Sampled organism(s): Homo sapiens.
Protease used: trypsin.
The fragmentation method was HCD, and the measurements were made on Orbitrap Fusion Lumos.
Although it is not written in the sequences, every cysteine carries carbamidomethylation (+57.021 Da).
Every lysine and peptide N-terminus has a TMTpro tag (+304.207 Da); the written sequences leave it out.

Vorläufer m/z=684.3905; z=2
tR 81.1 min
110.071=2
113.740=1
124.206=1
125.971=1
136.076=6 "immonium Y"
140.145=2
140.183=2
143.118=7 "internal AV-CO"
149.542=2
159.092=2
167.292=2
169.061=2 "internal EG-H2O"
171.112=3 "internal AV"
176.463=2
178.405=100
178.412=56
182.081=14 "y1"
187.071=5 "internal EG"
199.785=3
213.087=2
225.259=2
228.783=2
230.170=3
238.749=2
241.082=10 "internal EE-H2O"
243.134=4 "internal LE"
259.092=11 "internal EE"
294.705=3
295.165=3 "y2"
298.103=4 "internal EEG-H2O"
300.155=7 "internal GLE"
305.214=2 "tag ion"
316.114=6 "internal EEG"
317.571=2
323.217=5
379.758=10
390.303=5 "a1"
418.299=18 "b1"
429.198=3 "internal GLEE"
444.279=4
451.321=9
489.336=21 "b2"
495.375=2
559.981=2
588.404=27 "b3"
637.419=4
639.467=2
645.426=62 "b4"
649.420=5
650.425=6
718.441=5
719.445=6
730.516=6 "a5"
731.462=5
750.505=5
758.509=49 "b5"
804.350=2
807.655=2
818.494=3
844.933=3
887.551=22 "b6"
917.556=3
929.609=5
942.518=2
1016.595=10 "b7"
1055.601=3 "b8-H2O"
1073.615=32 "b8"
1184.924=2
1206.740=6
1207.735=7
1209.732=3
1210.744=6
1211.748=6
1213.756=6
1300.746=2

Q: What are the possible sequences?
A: IAVGLEEGLY (very high)